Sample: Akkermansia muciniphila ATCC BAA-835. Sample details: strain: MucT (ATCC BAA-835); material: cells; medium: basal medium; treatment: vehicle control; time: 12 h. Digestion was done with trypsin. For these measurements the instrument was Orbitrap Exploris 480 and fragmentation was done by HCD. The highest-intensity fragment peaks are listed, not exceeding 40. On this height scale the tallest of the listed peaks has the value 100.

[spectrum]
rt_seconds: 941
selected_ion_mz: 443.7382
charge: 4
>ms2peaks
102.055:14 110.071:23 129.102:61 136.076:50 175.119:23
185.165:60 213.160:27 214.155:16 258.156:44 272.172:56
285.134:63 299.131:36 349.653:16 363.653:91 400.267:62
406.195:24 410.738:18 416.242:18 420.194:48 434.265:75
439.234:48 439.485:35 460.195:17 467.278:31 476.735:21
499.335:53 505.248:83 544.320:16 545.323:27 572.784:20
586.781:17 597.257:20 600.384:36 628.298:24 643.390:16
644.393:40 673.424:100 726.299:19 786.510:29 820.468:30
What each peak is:
102.055  imm(E)
110.071  imm(H)
136.076  imm(Y)
175.119  y1
272.172  y2
299.131  b4²⁺
363.653  b5²⁺
400.267  y3
410.738  y7²⁺
420.194  b6²⁺
439.234  p-H2O⁴⁺
439.485  p-NH3⁴⁺
460.195  b3
467.278  y8²⁺
476.735  b7²⁺
499.335  y4
505.248  b8²⁺
586.781  b9²⁺
597.257  b4
600.384  y5
628.298  b10-H2O²⁺
726.299  b5
820.468  y7
Ranking:
- RC(pam)EHEILGYTVKPR: 70%
Neutral mass: 1770.924 Da